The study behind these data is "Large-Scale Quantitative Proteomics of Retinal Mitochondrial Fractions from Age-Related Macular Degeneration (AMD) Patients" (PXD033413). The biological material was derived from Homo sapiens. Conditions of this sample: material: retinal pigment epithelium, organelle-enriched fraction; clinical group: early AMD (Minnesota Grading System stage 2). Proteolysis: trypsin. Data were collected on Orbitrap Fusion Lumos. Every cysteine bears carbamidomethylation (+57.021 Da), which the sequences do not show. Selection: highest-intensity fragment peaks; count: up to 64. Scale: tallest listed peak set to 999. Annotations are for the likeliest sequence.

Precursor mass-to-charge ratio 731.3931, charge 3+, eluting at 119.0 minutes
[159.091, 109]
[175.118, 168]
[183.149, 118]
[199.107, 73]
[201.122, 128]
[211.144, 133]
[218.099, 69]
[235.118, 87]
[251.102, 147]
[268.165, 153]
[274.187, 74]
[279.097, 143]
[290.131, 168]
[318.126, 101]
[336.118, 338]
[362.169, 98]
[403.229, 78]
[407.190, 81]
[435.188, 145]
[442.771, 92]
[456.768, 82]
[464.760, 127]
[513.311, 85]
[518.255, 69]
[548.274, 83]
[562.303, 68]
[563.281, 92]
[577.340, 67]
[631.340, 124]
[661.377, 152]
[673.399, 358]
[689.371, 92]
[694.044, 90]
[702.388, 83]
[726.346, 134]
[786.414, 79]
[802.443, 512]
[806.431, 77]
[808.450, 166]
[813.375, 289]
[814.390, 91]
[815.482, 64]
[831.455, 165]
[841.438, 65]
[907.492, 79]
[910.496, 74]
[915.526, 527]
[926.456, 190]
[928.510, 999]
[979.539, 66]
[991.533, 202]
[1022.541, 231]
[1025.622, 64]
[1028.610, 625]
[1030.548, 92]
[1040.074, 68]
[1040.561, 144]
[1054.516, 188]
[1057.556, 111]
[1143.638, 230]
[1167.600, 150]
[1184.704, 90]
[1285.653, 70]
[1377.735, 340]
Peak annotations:
| m/z | ion |
|---|---|
| 175.118 | y1 |
| 274.187 | y2 |
| 362.169 | int(FVD) |
| 403.229 | y3 |
| 464.760 | y8(2+) |
| 518.255 | y4 |
| 562.303 | b5 |
| 631.340 | y5 |
| 661.377 | b6 |
| 808.450 | b7 |
| 831.455 | y7 |
| 910.496 | y8-H2O |
| 928.510 | y8 |
| 1022.541 | b9 |
| 1057.556 | y9 |
| 1285.653 | y11 |
Proposed sequence: HVPR(+0.98)AVFVDLEPTVIDEVR (fairly high, 90%)
Modified residues: citrullination on R4 | Formula: C99H158N26O30 | Calculated monoisotopic mass: 2191.1637 Da | Cleavages seen: 13 of 18